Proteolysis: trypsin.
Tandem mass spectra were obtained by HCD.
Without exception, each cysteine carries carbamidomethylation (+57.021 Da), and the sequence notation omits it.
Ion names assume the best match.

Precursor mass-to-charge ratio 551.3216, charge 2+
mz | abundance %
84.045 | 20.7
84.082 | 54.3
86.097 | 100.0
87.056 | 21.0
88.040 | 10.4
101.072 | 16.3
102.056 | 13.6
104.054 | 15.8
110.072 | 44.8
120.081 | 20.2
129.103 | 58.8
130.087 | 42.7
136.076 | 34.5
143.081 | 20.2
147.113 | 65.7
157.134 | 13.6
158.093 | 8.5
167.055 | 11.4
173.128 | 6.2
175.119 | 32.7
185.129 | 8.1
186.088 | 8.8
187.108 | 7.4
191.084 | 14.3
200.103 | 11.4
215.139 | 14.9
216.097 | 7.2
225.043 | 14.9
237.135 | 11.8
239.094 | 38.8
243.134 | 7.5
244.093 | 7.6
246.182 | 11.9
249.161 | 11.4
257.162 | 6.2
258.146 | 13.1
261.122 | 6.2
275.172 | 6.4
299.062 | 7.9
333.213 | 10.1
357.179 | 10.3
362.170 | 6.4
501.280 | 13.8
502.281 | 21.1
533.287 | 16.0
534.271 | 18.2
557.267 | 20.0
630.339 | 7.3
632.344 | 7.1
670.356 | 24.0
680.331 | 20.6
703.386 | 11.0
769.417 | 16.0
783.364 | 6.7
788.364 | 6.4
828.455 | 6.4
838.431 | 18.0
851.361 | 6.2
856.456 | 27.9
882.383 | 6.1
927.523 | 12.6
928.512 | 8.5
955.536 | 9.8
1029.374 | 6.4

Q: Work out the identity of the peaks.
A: 84.082 imm. K-NH3, 86.097 imm. L/I, 88.040 imm. D, 129.103 y1-H2O, 130.087 y1-NH3, 147.113 y1, 246.182 y2, 333.213 y3, 557.267 b5, 670.356 b6, 769.417 b7, 828.455 a8, 838.431 b8-H2O, 856.456 b8, 927.523 a9, 955.536 b9

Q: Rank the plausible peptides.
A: STRPDIVSVK
Conf.: 0.90
Alternative assignments: n/a

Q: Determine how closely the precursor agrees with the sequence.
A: m/z (calc) = 551.3168; error = +8.8 ppm.

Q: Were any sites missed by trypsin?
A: Missed cleavages: none.

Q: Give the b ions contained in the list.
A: b5, b6, b7, b8 and b9.